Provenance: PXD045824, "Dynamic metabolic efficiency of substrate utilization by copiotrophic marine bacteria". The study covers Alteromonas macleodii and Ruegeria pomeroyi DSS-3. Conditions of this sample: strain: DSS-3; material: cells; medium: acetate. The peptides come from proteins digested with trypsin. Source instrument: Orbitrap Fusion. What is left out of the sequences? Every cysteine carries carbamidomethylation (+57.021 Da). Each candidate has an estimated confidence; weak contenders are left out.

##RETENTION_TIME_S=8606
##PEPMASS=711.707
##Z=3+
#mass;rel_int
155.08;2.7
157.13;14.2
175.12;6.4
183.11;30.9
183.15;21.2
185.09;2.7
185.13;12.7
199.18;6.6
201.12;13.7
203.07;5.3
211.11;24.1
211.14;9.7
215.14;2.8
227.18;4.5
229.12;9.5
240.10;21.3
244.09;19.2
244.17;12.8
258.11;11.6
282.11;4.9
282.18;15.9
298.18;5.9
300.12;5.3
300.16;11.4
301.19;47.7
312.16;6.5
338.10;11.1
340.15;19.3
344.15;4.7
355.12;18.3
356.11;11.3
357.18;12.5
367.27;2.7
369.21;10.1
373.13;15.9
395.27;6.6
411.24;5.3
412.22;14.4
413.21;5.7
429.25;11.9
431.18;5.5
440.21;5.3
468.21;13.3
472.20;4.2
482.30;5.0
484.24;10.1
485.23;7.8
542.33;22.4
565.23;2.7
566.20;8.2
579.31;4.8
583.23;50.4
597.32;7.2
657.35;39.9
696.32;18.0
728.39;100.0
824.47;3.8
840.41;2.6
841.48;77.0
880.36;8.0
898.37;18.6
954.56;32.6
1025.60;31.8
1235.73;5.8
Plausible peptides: {"[Gln->pyro-Glu]-QVEQDLDSPIAILADLQGPK": 0.99}
PTMs: cyclisation to pyroglutamate on the N-terminus
Theoretical neutral mass: 2132.1001 Da
Matched intensity: 91%
Bond coverage: 15 of 19
Organism: Ruegeria pomeroyi
Precursor neutral mass: 2132.099 Da
Peaks accounted for: internal GP = 155.08 | internal IA-28 = 157.13 | a2 = 183.11 | internal PI-28 = 183.15 | internal SP = 185.09 | internal IA = 185.13 | internal IL-28 = 199.18 | internal VE-28 = 201.12 | internal DS = 203.07 | b2 = 211.11 | internal PI = 211.14 | internal IL = 227.18 | internal VE = 229.12 | internal EQ-18 = 240.10 | internal QD = 244.09 | y2 = 244.17 | internal EQ = 258.11 | internal DSP-18 = 282.11 | internal PIA = 282.18 | internal SPI = 298.18 | internal DSP = 300.12 | internal LAD = 300.16 | y3 = 301.19 | a3 = 312.16 | b3 = 340.15 | internal DLD = 344.15 | internal EQD-18 = 355.12 | internal VEQ = 357.18 | internal SPIA = 369.21 | internal EQD = 373.13 | internal PIAI = 395.27 | y4-18 = 411.24 | y4-17 = 412.22 | y4 = 429.25 | internal DLDS = 431.18 | a4 = 440.21 | b4 = 468.21 | internal VEQD = 472.20 | y5 = 542.33 | b5-18 = 565.23 | b5-17 = 566.20 | b5 = 583.23 | y6 = 657.35 | b6 = 696.32 | y7 = 728.39 | y8 = 841.48 | b8 = 898.37 | y9 = 954.56 | y10 = 1025.60 | y12 = 1235.73